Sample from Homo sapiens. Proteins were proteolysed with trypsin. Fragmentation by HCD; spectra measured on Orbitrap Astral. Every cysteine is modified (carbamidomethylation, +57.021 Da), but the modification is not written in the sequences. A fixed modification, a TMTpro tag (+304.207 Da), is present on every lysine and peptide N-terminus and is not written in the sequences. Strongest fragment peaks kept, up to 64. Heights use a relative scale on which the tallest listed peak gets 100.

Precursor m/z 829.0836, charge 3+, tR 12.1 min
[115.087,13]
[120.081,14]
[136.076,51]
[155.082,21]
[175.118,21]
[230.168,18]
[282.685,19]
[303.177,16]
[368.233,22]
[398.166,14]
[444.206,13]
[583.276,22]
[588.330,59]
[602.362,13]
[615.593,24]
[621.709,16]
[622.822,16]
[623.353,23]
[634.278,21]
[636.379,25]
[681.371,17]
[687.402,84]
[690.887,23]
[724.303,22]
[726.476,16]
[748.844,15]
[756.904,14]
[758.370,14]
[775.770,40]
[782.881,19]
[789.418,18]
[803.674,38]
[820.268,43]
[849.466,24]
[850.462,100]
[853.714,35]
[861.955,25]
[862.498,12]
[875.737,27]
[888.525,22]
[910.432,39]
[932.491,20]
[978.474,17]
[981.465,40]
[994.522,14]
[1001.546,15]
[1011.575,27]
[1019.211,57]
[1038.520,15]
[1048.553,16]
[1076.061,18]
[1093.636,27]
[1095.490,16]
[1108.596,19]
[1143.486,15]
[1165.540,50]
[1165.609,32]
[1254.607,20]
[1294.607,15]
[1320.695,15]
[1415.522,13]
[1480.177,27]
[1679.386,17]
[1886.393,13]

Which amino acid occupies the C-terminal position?
It is arginine (R).

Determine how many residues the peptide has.
Number of residues: 19.

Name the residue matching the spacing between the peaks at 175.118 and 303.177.
gap=128.059; residue=glutamine (Q); residue mass=128.059

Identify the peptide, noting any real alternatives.
  PADVYLIDEPSAYLDSEQR (confident)

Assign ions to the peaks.
* 136.076 = imm(Y)
* 175.118 = y1
* 303.177 = y2
* 583.276 = y10²⁺
* 588.330 = b3
* 634.278 = y5
* 687.402 = b4
* 850.462 = b5
* 910.432 = y7
* 981.465 = y8
* 1165.540 = y10
* 1294.607 = y11
* 1320.695 = b9

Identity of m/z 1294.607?
The ion y11 accounts for m/z 1294.607: the last 11 residues (EPSAYLDSEQR), charge 1+.

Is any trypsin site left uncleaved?
None were missed.

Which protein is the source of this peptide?
ATP-binding cassette sub-family E member 1 (ABCE1, P61221), residues 479 to 497.